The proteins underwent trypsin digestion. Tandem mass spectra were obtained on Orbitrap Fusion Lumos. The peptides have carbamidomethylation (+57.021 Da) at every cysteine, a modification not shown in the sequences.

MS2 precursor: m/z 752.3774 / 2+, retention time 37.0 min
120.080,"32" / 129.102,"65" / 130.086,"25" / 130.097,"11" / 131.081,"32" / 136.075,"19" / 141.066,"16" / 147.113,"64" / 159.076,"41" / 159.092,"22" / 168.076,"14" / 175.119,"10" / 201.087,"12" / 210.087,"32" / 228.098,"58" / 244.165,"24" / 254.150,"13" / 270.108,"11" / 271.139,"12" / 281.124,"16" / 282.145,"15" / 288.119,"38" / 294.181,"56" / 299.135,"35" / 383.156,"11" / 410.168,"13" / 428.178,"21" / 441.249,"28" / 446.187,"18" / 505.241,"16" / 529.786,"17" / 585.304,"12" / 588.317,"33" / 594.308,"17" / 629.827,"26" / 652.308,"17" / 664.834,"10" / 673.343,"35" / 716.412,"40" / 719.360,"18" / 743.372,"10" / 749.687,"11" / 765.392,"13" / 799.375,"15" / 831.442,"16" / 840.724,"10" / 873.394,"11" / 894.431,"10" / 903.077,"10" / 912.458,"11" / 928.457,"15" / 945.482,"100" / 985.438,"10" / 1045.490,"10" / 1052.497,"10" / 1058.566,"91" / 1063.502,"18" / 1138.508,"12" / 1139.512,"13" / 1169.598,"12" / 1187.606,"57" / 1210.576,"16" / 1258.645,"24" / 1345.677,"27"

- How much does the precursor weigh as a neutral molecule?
  1502.740 Da; that is (m/z − 1.00728) times 2.

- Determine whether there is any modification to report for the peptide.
  No, none to report.

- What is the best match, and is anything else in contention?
  GTSAEINDKFFFK
Reliability: almost certain, 99%

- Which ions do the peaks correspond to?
  120.080: immonium F, 129.102: y1-H2O, 130.086: y1-NH3, 131.081: a2, 141.066: b2-H2O, 147.113: y1, 159.076: b2, 201.087: internal AE, 228.098: b3-H2O, 270.108: internal SAE-H2O, 288.119: internal SAE, 294.181: y2, 299.135: b4-H2O, 428.178: b5-H2O, 441.249: y3, 446.187: b5, 505.241: internal NDKF, 529.786: y8^2+, 585.304: y9-H2O^2+, 588.317: y4, 594.308: y9^2+, 629.827: y10^2+, 664.834: y11-NH3^2+, 673.343: y11^2+, 716.412: y5, 743.372: parent-H2O^2+, 831.442: y6, 928.457: y7-NH3, 945.482: y7, 1045.490: b10-H2O, 1058.566: y8, 1063.502: b10, 1169.598: y9-H2O, 1187.606: y9, 1210.576: b11, 1258.645: y10, 1345.677: y11

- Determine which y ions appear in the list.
  y1, y2, y3, y4, y5, y6, y7, y8, y9, y10 and y11.

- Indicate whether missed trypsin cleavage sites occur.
  Missed cleavages: 1; C-terminal to K9.

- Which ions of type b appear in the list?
  b2, b5, b10 and b11.

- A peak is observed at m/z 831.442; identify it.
  What appears at m/z 831.442 is y6, namely the last 6 residues (DKFFFK), charge 1+.